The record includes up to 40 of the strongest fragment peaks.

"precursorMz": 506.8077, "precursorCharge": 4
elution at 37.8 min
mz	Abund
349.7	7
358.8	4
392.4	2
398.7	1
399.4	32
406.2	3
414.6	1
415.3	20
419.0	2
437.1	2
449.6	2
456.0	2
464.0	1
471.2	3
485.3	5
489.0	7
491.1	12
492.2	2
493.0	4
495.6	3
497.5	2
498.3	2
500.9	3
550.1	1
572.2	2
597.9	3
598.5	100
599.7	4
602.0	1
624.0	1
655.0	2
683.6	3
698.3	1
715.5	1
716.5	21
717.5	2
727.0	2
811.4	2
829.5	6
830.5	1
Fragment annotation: 598.5 [y8 2+] | 399.4 [y8 3+] | 683.6 [y10 2+] | 572.2 [b4] | 716.5 [b6] | 829.5 [b7] | 415.3 [b7 2+] | 811.4 [b7-H2O] | 717.5 [b6 isotope] | 830.5 [b7 isotope]
Best candidate: [+229.1629]-EAAASGLPLM[+15.9949]VIIHK[+229.1629] 99%
Mods: a TMT 6/10/11-plex tag on the N-terminus, oxidation on M10 and a TMT 6/10/11-plex tag on K15
Elemental formula: C86[13C]8H160N20[15N]2O24S
Calculated monoisotopic mass: 2023.1906 Da
Precursor mass error: +5.5 ppm
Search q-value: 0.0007

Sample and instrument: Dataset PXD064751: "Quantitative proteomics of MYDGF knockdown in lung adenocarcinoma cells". The sample originates from Homo sapiens. Enzyme: trypsin. How were the spectra acquired? On Orbitrap Fusion Lumos, using CID. Expect fragment mass errors of up to 0.5 m/z.